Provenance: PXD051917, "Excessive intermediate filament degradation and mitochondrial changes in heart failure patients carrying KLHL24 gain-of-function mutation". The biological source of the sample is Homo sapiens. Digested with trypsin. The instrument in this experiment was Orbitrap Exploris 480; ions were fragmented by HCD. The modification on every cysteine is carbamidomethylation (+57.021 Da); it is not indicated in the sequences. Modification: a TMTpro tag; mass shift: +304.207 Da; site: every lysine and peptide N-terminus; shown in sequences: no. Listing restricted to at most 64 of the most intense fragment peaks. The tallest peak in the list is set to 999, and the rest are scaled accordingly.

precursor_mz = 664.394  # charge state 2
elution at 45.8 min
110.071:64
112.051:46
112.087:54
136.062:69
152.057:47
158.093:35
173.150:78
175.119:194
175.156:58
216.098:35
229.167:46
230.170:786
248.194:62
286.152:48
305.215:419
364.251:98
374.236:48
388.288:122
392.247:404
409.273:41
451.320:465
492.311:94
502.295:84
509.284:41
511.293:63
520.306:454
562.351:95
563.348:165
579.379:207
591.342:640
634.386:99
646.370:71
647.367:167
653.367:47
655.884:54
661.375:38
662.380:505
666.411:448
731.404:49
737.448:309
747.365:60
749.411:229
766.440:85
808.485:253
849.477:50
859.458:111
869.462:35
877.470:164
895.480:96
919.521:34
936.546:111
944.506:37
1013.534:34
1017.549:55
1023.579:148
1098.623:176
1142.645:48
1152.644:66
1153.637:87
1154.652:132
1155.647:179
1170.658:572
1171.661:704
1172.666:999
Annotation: int(SQ) (216.098), cleaved tag (305.215), a1+ (364.251), b1+ (392.247), y1+ (451.320), a2+ (492.311), b2-H2O+ (502.295), b2+ (520.306), y2-NH3+ (562.351), a3+ (563.348), y2+ (579.379), b3+ (591.342), a4+ (634.386), prec-NH3++ (655.884), b4+ (662.380), y3+ (666.411), b5-H2O+ (731.404), y4+ (737.448), b5+ (749.411), y5+ (808.485), a6+ (849.477), b6-H2O+ (859.458), b6+ (877.470), y6-NH3+ (919.521), y6+ (936.546)
ID: SQAASQK (99%)
Modifications: only the fixed ones | Explained intensity: 49% | Bonds covered: 6 of 6 | Source protein: SURP and G-patch domain-containing protein 1 (SUGP1, Q8IWZ8) | Protein positions: 248-254 | Taxon: Homo sapiens | Measured neutral mass: 1326.773 Da